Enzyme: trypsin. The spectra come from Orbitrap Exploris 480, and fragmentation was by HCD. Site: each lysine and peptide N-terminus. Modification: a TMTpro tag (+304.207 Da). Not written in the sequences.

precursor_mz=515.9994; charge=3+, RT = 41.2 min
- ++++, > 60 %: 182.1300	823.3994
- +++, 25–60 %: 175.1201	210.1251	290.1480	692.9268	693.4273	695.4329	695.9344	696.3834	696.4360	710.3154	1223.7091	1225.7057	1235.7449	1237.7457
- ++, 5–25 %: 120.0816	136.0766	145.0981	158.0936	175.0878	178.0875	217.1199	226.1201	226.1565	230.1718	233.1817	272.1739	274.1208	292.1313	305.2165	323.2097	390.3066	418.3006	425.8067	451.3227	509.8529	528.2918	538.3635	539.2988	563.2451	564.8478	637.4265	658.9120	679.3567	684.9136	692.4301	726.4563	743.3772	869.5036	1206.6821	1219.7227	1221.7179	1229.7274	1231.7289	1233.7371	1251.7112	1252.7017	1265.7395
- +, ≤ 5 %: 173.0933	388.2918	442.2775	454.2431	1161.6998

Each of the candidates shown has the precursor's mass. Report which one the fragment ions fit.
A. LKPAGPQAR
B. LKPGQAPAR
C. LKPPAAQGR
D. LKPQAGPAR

A
Matched ions (b and y): 8 for A, 5 for B, 5 for C and 6 for D.

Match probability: 0.99
Explained peaks: 158.0936 -> y1-NH3, 175.1201 -> y1, 305.2165 -> whole tag, 390.3066 -> a1, 418.3006 -> b1, 425.8067 -> b2 2+, 454.2431 -> y4-NH3, 509.8529 -> b4 2+, 528.2918 -> y5, 538.3635 -> b5 2+, 564.8478 -> y8 2+, 679.3567 -> y7-NH3, 696.3834 -> y7